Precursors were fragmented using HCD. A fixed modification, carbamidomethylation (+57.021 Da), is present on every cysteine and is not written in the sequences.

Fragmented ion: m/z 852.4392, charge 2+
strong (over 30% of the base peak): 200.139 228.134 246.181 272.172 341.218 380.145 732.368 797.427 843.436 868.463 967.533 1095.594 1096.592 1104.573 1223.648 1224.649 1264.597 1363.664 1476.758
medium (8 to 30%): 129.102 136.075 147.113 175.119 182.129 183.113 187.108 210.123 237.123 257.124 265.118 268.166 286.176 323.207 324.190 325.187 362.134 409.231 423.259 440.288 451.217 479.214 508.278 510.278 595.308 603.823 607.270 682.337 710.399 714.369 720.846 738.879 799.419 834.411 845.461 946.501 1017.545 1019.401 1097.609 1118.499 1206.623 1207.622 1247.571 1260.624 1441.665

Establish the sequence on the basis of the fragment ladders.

Converting the precursor at m/z 852.4392 (2+) to neutral mass gives 1702.864 Da.

y fragments, read from the C-terminus, starting with one water and one proton (19.018):
y1 147.113: +128.095 = K
y2 246.181: +99.068 = V
y4 508.278: +262.097 = possibly D + F, or M + M (order not shown)
y5 595.308: +87.030 = S
y6 732.368: +137.060 = H
y7 845.461: +113.093 = L/I
y8 946.501: +101.040 = T
y9 1017.545: +71.044 = A
y10 1104.573: +87.028 = S
y11 1264.597: +160.024 = C(+57.02)
y12 1363.664: +99.067 = V
y13 1476.758: +113.094 = L/I
Mass difference, last y ion to MH+: 227.11 = possibly L/I + N, or Q + V (order not shown)

The b series is read from the N-terminus and starts from a proton (1.007):
b2 228.134: +227.127 = possibly A + R, or L/I + N, or Q + V (order not shown)
b3 341.218: +113.084 = L/I
b4 440.288: +99.070 = V

Result: (227.127 Da)LVCSATLHS(262.097 Da)VK, incomplete where a mass is shown. L is written for L/I.

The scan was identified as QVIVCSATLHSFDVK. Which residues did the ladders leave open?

Gap 227.127 -> QV (227.127)
Gap 262.097 -> FD (262.095)
The peptide's calculated mass is 1702.871 Da.

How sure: 0.99
What each peak is: 129.102 [y1-H2O] | 147.113 [y1] | 200.139 [a2] | 210.123 [b2-H2O] | 228.134 [b2] | 246.181 [y2] | 268.166 [internal-ATL-H2O] | 286.176 [internal-ATL] | 323.207 [b3-H2O] | 324.190 [b3-NH3] | 341.218 [b3] | 423.259 [b4-NH3] | 440.288 [b4] | 508.278 [y4] | 595.308 [y5] | 682.337 [y12++] | 720.846 [b13-H2O++] | 732.368 [y6] | 738.879 [y13++] | 843.436 [prec-H2O++] | 845.461 [y7] | 946.501 [y8] | 1017.545 [y9] | 1104.573 [y10] | 1247.571 [y11-NH3] | 1264.597 [y11] | 1363.664 [y12] | 1441.665 [b13-NH3] | 1476.758 [y13]